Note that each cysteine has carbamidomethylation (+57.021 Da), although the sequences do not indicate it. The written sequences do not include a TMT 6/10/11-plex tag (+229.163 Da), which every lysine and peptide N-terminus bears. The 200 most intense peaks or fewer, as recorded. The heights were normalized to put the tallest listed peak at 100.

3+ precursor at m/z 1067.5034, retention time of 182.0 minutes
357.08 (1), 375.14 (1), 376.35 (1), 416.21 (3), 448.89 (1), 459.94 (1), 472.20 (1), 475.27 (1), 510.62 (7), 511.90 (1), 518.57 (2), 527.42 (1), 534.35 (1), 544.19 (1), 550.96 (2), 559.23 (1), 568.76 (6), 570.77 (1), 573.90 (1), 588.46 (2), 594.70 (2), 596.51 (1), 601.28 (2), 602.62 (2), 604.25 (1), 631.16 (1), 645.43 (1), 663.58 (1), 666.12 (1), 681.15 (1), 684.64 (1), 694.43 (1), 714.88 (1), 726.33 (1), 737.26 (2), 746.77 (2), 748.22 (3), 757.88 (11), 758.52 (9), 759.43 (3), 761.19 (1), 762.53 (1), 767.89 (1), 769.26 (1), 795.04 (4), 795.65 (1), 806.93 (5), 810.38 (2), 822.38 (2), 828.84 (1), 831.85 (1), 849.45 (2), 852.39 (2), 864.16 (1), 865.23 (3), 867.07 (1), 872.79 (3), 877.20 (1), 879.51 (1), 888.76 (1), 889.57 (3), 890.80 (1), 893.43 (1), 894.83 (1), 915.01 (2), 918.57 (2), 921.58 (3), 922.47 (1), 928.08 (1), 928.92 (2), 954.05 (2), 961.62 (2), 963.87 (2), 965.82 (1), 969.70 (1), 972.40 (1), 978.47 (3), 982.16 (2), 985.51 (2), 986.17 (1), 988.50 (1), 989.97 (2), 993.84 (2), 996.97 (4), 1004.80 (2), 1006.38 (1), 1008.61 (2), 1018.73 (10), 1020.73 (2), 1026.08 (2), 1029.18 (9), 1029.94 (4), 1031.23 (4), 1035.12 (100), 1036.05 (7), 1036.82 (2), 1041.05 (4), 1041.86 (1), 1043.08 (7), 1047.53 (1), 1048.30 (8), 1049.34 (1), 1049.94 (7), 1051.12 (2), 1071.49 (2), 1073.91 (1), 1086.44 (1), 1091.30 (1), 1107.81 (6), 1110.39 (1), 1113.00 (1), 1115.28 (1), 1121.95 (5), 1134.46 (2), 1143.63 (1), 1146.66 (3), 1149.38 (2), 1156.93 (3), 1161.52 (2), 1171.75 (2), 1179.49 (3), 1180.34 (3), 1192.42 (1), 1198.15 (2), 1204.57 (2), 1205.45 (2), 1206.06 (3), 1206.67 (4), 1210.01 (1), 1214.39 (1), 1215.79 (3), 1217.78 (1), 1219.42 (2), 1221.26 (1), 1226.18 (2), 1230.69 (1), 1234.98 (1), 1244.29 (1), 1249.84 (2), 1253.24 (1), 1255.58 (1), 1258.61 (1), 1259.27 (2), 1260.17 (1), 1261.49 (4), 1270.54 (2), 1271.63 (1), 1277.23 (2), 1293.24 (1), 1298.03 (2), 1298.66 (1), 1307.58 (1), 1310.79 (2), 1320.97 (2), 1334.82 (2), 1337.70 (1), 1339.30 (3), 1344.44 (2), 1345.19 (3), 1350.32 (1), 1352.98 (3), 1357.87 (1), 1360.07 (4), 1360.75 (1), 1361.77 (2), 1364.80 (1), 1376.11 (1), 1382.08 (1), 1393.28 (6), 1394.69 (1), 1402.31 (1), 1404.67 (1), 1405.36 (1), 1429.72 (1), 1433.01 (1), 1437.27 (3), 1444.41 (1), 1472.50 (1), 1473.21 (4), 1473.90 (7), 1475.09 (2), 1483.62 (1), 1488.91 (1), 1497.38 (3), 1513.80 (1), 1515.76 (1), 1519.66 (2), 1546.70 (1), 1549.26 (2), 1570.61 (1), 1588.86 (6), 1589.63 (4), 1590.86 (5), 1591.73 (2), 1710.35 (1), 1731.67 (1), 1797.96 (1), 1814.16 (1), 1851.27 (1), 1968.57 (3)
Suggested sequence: ADGDWDDQEVLDYFS[Phospho]DKESAK
Reliability: 0.80
Close rivals: ADGDWDDQEVLDYFSDKES[Phospho]AK (0.20)
The peaks do not settle the modification site.
Protein: Bcl-2-associated transcription factor 1 (Bclaf1, Q8K019)
Taxon: Mus musculus
Observed mass: 3199.488 Da
Marked peaks (best match): b2 (416.21), b4 (588.46), y9-H3PO4^2+ (757.88), b12^2+ (795.04), y9^2+ (806.93), b6 (889.57), prec-H3PO4^3+ (1035.12), y15-H3PO4^2+ (1107.81), b9 (1261.49), y19-H3PO4^2+ (1344.44), y19^2+ (1393.28), b12 (1588.86)

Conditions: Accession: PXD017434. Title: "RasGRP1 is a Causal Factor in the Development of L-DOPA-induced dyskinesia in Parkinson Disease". The sample was obtained from Mus musculus. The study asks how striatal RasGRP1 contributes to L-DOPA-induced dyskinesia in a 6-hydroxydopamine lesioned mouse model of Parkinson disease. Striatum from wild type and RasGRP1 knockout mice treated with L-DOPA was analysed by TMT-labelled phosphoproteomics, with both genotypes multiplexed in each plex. Conditions of this sample: material: striatum; treatment: L-DOPA; extract: phosphopeptide enrichment (Fe-NTA). The digesting enzyme was trypsin. Acquisition details: instrument Orbitrap Fusion, fragmentation CID. Fragment tolerance: 0.5 m/z.